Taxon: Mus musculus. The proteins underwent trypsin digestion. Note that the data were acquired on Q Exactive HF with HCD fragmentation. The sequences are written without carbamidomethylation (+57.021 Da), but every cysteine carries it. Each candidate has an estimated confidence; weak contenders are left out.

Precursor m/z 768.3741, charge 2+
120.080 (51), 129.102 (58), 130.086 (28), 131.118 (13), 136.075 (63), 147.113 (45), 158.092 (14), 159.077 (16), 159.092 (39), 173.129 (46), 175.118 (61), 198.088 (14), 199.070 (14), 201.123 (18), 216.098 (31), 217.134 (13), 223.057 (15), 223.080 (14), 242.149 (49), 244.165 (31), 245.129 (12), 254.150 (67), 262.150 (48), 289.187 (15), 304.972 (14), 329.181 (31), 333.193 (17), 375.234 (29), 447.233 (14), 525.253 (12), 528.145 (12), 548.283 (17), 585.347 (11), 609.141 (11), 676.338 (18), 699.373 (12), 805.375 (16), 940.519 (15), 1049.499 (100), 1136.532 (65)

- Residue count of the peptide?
  It contains 13 residues.

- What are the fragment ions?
  imm. F at 120.080; y1-H2O at 129.102; y1-NH3 at 130.086; y1 at 147.113; b2 at 159.077; imm. W at 159.092; internal SL-CO at 173.129; internal QS-H2O at 198.088; internal SL at 201.123; internal QS at 216.098; internal PF-CO at 217.134; internal LQ at 242.149; a3 at 244.165; internal PF at 245.129; b3-H2O at 254.150; internal SLQ at 329.181; y2 at 333.193; y3 at 447.233; y8^2+ at 525.253; y4 at 548.283; y5 at 676.338; y6 at 805.375; y8 at 1049.499; y9 at 1136.532

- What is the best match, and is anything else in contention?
  ASLQSPFEQTNWK [confident]

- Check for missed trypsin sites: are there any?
  No site was missed.

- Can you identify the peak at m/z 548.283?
  m/z 548.283 represents y4, namely the last 4 residues (TNWK), charge 1+.

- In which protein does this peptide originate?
  Mediator of RNA polymerase II transcription subunit 26 (Med26, Q7TN02), residues 454 to 466.